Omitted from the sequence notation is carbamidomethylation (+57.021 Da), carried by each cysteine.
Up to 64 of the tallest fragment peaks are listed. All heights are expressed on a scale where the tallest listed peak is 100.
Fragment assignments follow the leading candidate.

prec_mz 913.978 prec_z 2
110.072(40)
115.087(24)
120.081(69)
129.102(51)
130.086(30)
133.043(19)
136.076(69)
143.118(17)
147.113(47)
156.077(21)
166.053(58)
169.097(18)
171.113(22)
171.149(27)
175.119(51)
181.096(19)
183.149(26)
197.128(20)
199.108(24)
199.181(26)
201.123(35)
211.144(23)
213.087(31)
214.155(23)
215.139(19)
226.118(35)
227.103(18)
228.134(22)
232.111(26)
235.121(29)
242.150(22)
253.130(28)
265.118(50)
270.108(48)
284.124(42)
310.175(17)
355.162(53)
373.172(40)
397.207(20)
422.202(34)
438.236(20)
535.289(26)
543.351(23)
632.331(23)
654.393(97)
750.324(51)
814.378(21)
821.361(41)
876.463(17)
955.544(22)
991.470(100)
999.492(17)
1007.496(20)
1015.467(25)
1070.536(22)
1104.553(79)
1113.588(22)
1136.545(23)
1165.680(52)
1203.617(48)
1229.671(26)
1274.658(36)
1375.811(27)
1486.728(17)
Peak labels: y1 (147.11); y7 (750.32); y8 (821.36); y10 (991.47); y11 (1104.55); y12 (1203.62); y13 (1274.66); b2 (171.11); b3 (228.13); y1-H2O (129.10); y1-NH3 (130.09); y3-H2O (373.17); y18-H2O++ (876.46); b5-H2O (422.20); b6-H2O (535.29); a2 (143.12); GLA internal (242.15); GPD internal (270.11); PDLA internal (397.21)
Ranking:
1) GLGPDLAVIGLAGSSQEDK 99%
Mods: none | Intensity explained: 35% | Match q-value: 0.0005 | Order not fixed by the main ion series: G1-L2, P4-L6, G10-L11, G13-D18

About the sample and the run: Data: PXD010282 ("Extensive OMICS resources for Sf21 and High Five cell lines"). The study's record names Spodoptera frugiperda and Trichoplusia ni. The protease used was trypsin. Note that fragments of known charge are reported as if singly charged.